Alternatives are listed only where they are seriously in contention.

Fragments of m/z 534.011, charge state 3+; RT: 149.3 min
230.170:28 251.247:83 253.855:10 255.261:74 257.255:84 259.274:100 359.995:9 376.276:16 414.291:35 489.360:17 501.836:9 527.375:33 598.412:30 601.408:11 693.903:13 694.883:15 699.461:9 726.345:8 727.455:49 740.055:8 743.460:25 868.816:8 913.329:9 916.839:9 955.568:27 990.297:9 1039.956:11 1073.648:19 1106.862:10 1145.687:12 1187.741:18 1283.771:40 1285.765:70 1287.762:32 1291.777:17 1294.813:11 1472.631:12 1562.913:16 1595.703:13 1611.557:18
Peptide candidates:
1) [TMT6plex]-ALLAEIDRLK[TMT6plex] [confident]
PTMs: a TMT 6/10/11-plex tag on the N-terminus and a TMT 6/10/11-plex tag on K10
Calculated mass: 1599.0125 Da
Intensity explained: 28%
Bond coverage: 7 of 9
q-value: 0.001
Protein: Uncharacterized protein (MGAL_10B077567, A0A8B6HIW0)
Residues: 108-117
Observed mass: 1599.011 Da
Fragment annotation: 230.17 is whole tag, 376.28 is y1+, 414.29 is b2+, 489.36 is y2+, 527.38 is b3+, 598.41 is b4+, 699.46 is a5+, 727.46 is b5+, 743.46 is y4-NH3+, 955.57 is b7+, 1073.65 is y7+

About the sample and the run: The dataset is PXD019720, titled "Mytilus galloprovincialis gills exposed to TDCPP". Organism of origin: Mytilus galloprovincialis. Experimental condition: run type: fraction series; material: gills; mixed conditions: control, solvent control (acetone) and TDCPP 10 µg/L at 7 and 28 days; extract: high pH reversed-phase peptide fraction; fraction: fraction 7. Enzymatic digestion was performed using trypsin. Which instrument? LTQ Orbitrap Elite.